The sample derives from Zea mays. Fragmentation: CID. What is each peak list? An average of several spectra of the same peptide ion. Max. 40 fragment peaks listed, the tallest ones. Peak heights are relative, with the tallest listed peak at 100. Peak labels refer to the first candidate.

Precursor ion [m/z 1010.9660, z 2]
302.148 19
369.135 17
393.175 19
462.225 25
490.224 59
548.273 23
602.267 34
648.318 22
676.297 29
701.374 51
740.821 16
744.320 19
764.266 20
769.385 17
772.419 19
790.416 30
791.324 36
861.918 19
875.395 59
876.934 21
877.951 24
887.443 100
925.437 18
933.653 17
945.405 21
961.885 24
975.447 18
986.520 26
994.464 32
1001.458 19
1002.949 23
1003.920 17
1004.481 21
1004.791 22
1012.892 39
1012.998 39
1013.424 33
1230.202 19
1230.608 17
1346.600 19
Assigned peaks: 701.374 is y6; 772.419 is y7 +A; 887.443 is y8 +D; 986.520 is y9 +V; 875.395 is y15++; 490.224 is b5; 676.297 is b6 +W; 791.324 is b7 +D; 462.225 is a5
Leading candidate: DGVFAWDDEVDAGQEVLR
How sure: probable, 90%
Next best: none in contention
Mods: none
Theoretical neutral mass: 2019.9174 Da
Intensity explained: 37%
Order taken from the database: D1-V3, F4-A5, D8-E9, G13-R18